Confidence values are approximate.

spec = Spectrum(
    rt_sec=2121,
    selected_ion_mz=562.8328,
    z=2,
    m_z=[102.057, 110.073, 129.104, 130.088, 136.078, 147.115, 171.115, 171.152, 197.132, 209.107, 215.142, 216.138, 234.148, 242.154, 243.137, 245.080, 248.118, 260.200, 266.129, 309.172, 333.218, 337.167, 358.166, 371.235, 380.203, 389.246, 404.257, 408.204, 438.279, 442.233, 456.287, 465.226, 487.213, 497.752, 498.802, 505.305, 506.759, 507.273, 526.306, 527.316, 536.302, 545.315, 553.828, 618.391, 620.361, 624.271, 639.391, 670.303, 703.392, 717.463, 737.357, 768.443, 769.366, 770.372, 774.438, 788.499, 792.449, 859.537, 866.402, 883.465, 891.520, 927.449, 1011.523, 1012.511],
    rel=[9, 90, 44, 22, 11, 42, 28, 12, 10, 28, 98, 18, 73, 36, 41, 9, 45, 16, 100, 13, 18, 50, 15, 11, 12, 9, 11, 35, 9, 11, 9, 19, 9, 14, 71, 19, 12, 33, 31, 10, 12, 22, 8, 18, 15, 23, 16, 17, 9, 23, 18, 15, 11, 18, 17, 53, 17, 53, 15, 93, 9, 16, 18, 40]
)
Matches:
1. GAHAAVITAVSK, 0.99
Error: +14.3 ppm; Share of listed intensity explained: 65%; Cleavage: one end was not made by the enzyme; Residues the ladder does not order: G1-A2
Peak labels:
imm H: 110.073
y1-H2O: 129.104
y1-NH3: 130.088
y1: 147.115
internal AV: 171.115
internal IT-H2O: 197.132
internal AH: 209.107
internal IT: 215.142
y2-H2O: 216.138
y2: 234.148
internal AAV: 242.154
b3-H2O: 248.118
b3: 266.129
a4: 309.172
y3: 333.218
b4: 337.167
y4: 404.257
b5: 408.204
y10²⁺: 498.802
y5: 505.305
b6: 507.273
p-H2O²⁺: 553.828
y6: 618.391
b7: 620.361
b8-H2O: 703.392
y7: 717.463
b9-H2O: 774.438
y8: 788.499
b9: 792.449
y9: 859.537
b10: 891.520

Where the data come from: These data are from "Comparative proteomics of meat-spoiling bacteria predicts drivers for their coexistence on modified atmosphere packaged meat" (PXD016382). For digestion, trypsin was used. Precursors were fragmented using HCD; instrument: Q Exactive HF-X.